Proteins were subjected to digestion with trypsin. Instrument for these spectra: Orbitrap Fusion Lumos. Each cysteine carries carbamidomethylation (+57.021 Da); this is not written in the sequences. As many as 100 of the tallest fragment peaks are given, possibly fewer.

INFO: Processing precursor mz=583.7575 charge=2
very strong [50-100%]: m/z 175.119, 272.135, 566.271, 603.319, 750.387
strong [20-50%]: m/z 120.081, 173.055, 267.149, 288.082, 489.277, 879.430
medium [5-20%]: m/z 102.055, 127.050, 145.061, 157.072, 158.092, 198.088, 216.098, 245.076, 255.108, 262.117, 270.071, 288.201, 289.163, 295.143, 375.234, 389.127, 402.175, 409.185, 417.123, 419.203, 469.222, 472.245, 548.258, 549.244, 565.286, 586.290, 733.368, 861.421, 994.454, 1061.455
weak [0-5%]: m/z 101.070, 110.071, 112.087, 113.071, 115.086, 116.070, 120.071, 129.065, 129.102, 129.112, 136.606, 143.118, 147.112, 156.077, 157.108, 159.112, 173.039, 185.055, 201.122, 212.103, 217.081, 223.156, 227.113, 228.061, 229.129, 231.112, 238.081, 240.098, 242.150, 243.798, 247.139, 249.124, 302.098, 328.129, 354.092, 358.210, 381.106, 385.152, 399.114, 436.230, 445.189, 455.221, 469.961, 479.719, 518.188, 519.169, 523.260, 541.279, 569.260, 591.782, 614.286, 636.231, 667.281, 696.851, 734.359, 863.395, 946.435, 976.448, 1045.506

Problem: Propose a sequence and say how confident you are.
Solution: DGDEFNNSIR
Posterior probability: 99%

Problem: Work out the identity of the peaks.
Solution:
imm E 102.06
imm R-17 112.09
imm F 120.08
imm R 129.11
a2 145.06
y1-18 157.11
y1-17 158.09
b2 173.06
y1 175.12
SI internal 201.12
DE-28 internal 217.08
DE internal 245.08
FN internal 262.12
b3-18 270.07
b3 288.08
y2 288.20
GDE internal 302.10
y3-17 358.21
y3 375.23
a4 389.13
b4-18 399.11
b4 417.12
y4-17 472.25
y4 489.28
y5-17 586.29
y5 603.32
y6 750.39
y7-18 861.42
y7 879.43
y8-18 976.45
y8 994.45

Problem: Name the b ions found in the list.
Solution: b2, b3 and b4.

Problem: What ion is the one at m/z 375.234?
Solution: Ion: y3. m/z: 375.234. Corresponds to the last 3 residues (SIR), charge 1+.

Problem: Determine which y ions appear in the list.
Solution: y1, y2, y3, y4, y5, y6, y7 and y8.